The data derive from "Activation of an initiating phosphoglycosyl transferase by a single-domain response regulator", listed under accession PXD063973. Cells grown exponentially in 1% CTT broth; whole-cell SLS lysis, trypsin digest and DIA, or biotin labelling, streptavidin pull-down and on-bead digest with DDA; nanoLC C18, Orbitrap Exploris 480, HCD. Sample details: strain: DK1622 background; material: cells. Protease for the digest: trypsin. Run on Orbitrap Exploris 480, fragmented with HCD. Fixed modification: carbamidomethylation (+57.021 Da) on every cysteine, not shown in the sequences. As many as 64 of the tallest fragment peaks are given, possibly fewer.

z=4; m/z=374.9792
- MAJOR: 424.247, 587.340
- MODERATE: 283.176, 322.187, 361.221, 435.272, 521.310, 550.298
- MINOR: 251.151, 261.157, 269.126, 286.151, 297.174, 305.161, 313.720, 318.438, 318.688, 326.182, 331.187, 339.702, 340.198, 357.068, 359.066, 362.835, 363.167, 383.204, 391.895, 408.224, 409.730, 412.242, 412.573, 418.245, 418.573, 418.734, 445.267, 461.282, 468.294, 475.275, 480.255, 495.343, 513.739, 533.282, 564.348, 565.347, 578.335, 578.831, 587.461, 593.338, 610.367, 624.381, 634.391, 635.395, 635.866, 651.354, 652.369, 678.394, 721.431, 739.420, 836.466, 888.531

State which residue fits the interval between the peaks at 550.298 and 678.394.
The interval measures 128.096 and matches lysine (K), residue mass 128.095.

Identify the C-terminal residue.
Arginine (R).

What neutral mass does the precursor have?
It is 1495.888 Da, since (m/z − 1.00728) × 4 gives that value.

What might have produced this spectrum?
LIPERPIKDIFR 0.99

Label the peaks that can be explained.
| m/z | ion |
|---|---|
| 322.187 | y2 |
| 435.272 | y3 |
| 550.298 | y4 |
| 678.394 | y5 |
| 339.702 | y5(2+) |
| 888.531 | y7 |
| 587.340 | y9(2+) |
| 391.895 | y9(3+) |
| 635.866 | y10(2+) |
| 424.247 | y10(3+) |
| 318.438 | y10(4+) |
| 305.161 | y2-NH3 |
| 418.245 | y3-NH3 |
| 331.187 | y5-NH3(2+) |
| 578.335 | y9-H2O(2+) |
| 578.831 | y9-NH3(2+) |
| 286.151 | internal ER |
| 383.204 | internal PER |
| 480.255 | internal PERP |
| 495.343 | internal RPIK |
| 593.338 | internal PERPI |
| 721.431 | internal PERPIK |
| 318.688 | y10(4+) isotope |